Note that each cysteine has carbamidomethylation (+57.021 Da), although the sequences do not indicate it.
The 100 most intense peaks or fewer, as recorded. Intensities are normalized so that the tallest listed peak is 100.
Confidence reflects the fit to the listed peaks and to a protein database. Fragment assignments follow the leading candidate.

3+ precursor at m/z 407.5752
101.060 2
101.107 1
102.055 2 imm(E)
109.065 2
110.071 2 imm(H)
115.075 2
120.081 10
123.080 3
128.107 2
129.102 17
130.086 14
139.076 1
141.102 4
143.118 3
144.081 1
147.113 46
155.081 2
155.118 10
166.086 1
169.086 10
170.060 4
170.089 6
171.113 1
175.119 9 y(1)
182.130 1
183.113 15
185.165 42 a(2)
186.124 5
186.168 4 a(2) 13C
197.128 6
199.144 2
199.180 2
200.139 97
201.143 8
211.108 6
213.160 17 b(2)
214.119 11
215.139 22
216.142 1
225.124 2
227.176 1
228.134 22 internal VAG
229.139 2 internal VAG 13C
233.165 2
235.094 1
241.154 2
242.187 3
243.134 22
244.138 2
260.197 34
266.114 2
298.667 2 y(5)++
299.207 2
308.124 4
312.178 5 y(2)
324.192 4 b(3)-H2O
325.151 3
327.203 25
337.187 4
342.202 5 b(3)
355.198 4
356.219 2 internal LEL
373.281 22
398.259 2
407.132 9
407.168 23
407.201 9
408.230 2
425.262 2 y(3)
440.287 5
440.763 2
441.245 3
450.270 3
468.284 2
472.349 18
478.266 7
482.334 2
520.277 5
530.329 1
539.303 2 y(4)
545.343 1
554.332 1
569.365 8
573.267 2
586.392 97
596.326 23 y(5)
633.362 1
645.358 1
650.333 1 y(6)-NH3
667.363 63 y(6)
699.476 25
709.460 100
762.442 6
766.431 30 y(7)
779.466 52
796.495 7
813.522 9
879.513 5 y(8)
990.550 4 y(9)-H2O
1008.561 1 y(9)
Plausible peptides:
1) VLELVAGNIHR - very high, 99%
Calculated mass: 1219.7037 Da
Share of listed intensity explained: 23%
Backbone bonds with an ion: 9 of 10
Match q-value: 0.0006
Precursor neutral mass: 1219.704 Da

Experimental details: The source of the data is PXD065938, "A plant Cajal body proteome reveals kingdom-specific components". Sample species: Nicotiana benthamiana. Protein digestion was performed with trypsin. Note that fragments of known charge are reported as if singly charged.